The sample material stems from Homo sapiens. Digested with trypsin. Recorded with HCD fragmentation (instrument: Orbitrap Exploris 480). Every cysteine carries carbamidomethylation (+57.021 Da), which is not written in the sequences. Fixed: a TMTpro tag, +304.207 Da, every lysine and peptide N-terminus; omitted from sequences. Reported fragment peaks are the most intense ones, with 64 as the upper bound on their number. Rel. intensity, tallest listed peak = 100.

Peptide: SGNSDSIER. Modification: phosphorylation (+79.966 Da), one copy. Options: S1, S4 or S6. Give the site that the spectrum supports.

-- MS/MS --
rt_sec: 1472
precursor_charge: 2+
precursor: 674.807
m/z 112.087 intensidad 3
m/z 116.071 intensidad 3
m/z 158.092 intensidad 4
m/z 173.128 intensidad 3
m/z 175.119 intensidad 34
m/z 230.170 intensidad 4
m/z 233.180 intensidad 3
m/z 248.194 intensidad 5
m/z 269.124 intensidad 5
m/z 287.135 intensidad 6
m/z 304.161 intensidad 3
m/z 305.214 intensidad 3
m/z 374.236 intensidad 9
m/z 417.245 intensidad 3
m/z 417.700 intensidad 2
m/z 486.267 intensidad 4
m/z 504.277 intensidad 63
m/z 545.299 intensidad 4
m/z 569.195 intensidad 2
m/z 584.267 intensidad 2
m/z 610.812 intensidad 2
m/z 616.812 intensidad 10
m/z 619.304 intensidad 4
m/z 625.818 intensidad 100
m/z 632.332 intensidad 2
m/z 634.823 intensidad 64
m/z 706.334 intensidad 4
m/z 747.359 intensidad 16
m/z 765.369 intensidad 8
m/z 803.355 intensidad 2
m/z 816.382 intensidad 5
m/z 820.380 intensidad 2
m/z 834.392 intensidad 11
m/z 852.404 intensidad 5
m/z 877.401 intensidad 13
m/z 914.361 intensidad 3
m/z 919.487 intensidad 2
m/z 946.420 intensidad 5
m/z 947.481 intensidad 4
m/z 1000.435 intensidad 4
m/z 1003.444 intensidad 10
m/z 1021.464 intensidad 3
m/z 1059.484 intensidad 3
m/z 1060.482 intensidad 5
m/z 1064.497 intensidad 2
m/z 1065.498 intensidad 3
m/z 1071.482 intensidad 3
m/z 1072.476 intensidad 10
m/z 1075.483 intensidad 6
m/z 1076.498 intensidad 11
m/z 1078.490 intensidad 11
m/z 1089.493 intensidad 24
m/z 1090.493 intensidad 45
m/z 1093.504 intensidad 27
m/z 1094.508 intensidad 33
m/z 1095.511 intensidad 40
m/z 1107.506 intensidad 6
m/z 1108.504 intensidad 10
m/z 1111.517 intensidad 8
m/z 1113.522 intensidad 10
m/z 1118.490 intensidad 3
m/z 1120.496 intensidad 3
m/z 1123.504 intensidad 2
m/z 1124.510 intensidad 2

The location is S1: S[Phospho]GNSDSIER. On the basis of y6 at 706.334, y7 at 820.380 and y8 at 877.401, the site that fits is S1, not S4. y4 at 504.277, y6 at 706.334 and y8 at 877.401: consistent with S1, not with S6.

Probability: 99%
Interpreted peaks: 112.087 [imm R-NH3]; 158.092 [y1-NH3]; 175.119 [y1]; 287.135 [y2-NH3]; 304.161 [y2]; 305.214 [tag ion]; 417.245 [y3]; 486.267 [y4-H2O]; 504.277 [y4]; 545.299 [b3-H3PO4]; 619.304 [y5]; 625.818 [prec-H3PO4++]; 632.332 [b4-H3PO4]; 706.334 [y6]; 747.359 [b5-H3PO4]; 803.355 [y7-NH3]; 820.380 [y7]; 834.392 [b6-H3PO4]; 877.401 [y8]; 914.361 [b6-H2O]; 947.481 [b7-H3PO4]